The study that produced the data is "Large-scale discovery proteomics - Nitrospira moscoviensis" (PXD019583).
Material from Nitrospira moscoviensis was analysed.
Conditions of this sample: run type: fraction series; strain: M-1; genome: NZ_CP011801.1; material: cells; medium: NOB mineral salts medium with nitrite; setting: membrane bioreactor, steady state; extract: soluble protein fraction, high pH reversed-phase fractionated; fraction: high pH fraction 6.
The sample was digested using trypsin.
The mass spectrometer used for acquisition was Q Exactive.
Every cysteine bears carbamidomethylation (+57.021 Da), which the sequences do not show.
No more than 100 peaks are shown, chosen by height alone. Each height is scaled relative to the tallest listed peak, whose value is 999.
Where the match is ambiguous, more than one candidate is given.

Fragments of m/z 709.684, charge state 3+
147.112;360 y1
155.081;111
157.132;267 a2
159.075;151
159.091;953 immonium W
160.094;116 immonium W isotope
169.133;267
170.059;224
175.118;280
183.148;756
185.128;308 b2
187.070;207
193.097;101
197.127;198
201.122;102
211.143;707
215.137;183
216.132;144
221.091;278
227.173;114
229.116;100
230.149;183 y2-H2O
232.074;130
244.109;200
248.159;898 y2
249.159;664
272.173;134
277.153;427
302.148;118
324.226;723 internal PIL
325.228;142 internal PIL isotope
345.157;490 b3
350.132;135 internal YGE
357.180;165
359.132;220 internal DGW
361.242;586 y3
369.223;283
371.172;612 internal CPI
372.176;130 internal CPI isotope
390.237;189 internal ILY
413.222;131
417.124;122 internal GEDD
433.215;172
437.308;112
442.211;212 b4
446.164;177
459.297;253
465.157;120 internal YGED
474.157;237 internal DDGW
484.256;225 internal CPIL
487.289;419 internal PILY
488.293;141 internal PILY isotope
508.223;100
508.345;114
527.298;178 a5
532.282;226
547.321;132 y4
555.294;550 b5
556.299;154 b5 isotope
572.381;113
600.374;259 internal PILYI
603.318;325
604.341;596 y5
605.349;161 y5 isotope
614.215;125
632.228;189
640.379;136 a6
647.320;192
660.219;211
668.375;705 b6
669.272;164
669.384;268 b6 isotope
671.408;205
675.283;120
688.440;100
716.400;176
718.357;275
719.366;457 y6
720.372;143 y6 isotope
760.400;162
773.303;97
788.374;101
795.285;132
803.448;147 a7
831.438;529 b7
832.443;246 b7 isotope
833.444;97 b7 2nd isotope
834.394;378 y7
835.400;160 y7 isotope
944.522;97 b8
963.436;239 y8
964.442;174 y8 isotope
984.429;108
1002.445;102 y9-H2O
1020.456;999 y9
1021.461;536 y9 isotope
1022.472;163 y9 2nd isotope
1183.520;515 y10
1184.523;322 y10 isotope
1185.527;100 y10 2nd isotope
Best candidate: LACPILYIYGEDDGWITK (99%)
Molecular formula: C99H147N21O29S; Theoretical neutral mass: 2126.0394 Da; Share of listed intensity explained: 62%; Bonds covered: 16 of 17; Source protein: Dienelactone hydrolase-like enzyme (NITMOv2_1414, A0A0K2GA41); Location: 159-176; Protein's organism: Nitrospira moscoviensis; Observed mass: 2126.030 Da